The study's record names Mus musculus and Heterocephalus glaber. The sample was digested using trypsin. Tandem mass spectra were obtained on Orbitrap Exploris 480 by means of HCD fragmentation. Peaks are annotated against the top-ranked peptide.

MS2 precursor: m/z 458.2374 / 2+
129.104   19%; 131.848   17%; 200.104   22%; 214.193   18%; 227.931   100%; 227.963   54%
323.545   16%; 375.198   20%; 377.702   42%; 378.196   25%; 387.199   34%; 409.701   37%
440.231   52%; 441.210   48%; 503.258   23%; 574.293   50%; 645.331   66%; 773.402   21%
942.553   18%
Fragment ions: 375.198 (y3 +EAR), 503.258 (y4 +Q), 574.293 (y5 +A), 645.331 (y6 +A), 387.199 (y7^2 +Q), 378.196 (y7-H2O^2)
What it could be: {"AAQAAQEAR": 0.99}
Molecular formula: C36H62N14O14; Precursor mass error: +3.6 ppm; Share of listed intensity explained: 32%; Bonds covered: 5 of 8; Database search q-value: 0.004; Protein match: Plasmalemma vesicle-associated protein (Plvap, Q91VC4); Protein positions: 311-319; Organism: Mus musculus